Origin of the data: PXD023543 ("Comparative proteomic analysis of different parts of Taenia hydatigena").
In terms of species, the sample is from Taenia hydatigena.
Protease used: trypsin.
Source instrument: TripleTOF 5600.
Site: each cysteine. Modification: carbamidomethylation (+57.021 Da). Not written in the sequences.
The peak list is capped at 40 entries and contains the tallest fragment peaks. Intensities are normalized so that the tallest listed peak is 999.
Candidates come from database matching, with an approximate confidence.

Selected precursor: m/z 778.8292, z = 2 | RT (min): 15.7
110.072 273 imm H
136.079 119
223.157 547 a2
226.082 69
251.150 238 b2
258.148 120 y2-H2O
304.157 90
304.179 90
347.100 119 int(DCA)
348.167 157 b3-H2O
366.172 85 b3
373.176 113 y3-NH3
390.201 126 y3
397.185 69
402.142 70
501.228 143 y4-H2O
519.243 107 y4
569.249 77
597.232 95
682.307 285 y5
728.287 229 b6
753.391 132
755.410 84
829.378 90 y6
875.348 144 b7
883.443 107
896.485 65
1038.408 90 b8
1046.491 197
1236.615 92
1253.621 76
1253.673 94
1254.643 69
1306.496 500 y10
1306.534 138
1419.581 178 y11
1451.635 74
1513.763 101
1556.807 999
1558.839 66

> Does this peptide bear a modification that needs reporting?
No modifications to list.

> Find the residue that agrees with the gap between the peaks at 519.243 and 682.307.
The gap equals 163.064 and corresponds to tyrosine (Y), which has a residue mass of 163.063.

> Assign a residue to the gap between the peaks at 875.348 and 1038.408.
The match is tyrosine (Y): gap 163.060, residue mass 163.063.

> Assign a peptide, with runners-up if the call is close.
{"HIDCAMFYENEK": "99%"}

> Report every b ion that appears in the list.
b2, b3, b6, b7 and b8.

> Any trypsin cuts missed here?
No, none.

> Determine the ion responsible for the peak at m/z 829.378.
Ion y6 is the peak at m/z 829.378: the last 6 residues (FYENEK), charge 1+.